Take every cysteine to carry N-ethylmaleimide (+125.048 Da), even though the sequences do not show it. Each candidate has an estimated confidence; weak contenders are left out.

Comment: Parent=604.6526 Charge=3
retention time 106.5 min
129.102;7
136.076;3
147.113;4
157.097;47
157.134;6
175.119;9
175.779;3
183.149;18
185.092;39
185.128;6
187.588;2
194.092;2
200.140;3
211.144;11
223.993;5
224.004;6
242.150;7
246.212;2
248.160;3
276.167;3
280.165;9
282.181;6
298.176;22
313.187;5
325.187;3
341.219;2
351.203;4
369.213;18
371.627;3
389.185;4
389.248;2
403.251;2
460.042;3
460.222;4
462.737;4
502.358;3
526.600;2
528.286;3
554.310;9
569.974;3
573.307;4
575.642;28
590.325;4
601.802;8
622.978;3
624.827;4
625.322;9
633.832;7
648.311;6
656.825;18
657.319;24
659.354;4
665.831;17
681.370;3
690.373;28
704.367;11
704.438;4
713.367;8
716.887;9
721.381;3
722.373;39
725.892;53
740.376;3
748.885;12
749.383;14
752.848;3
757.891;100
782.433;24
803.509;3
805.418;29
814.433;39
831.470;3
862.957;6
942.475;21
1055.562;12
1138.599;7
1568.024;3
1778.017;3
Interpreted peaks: 175.119 y1 +R | 276.167 y2 +T | 389.248 y3 +I | 590.325 y5 +SN | 704.367 y6 +N | 805.418 y7 +T | 942.475 y8 +H | 1055.562 y9 +L | 528.286 y9++ | 601.802 y10++ +M[Oxidation] | 665.831 y11++ +Q | 722.373 y12++ +L | 757.891 y13++ +A | 814.433 y14++ +I | 862.957 y15++ +P | 575.642 y15+++ | 185.092 b2 +SP | 298.176 b3 +I | 369.213 b4 +A | 462.737 y8-H2O++ | 1138.599 y10-CH4SO | 633.832 y11-CH4SO++ | 656.825 y11-H2O++ | 657.319 y11-NH3++ | 690.373 y12-CH4SO++ | 713.367 y12-H2O++ | 725.892 y13-CH4SO++ | 748.885 y13-H2O++ | 749.383 y13-NH3++ | 782.433 y14-CH4SO++ | 280.165 b3-H2O | 351.203 b4-H2O | 157.097 a2 | 341.219 a4 | 157.134 internal-IA-CO | 183.149 internal-PI-CO | 185.128 internal-IA | 211.144 internal-PI | 242.150 internal-LQ | 282.181 internal-PIA | 313.187 internal-ALQ | 389.185 internal-LQM[Oxidation] | 460.222 internal-ALQM[Oxidation]
Best candidate: SPIALQM[Oxidation]LHTNSNITR
Certainty: 99%
Could also be: none
PTMs: oxidation on M7
Chemical formula: C76H130N24O25S
Intensity explained: 84%
Cleavages seen: 14 of 15

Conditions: This sample is of Drosophila melanogaster origin. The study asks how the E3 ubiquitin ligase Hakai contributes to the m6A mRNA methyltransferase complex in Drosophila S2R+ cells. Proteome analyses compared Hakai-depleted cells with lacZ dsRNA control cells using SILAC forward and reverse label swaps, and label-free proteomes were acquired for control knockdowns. The sample: strain: S2R+; material: cells; genotype: control knockdown (lacZ dsRNA). Digestion enzyme: trypsin. Instrument = Q Exactive Plus; fragmentation = HCD.